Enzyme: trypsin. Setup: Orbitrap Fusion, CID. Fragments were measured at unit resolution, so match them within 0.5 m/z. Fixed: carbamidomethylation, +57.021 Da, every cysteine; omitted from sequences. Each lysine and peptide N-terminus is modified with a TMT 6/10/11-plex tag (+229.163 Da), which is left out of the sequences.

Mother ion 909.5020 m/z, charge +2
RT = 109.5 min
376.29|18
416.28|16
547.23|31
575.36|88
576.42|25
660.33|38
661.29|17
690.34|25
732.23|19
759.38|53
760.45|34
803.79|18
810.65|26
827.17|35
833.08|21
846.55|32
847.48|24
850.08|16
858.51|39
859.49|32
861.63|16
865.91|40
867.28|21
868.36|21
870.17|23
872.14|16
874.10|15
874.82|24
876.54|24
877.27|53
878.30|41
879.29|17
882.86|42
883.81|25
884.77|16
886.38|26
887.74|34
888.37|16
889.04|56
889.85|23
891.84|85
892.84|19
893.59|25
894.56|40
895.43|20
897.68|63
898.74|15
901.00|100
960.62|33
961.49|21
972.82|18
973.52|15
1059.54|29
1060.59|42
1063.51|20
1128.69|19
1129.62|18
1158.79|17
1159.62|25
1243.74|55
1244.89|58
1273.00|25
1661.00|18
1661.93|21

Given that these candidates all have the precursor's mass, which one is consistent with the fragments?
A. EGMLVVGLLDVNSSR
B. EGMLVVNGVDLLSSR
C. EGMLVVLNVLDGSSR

B, EGMLVVNGVDLLSSR. Totals of matched b and y ions: 8 for A, 14 for B and 9 for C.

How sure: 0.99
Fragment annotation:
575.36: y5
690.34: y6
846.55: y8
960.62: y9
1059.54: y10
1158.79: y11
416.28: b2
547.23: b3
660.33: b4
759.38: b5
858.51: b6
1128.69: b9
1243.74: b10
576.42: y5 isotope
661.29: b4 isotope
760.45: b5 isotope
961.49: y9 isotope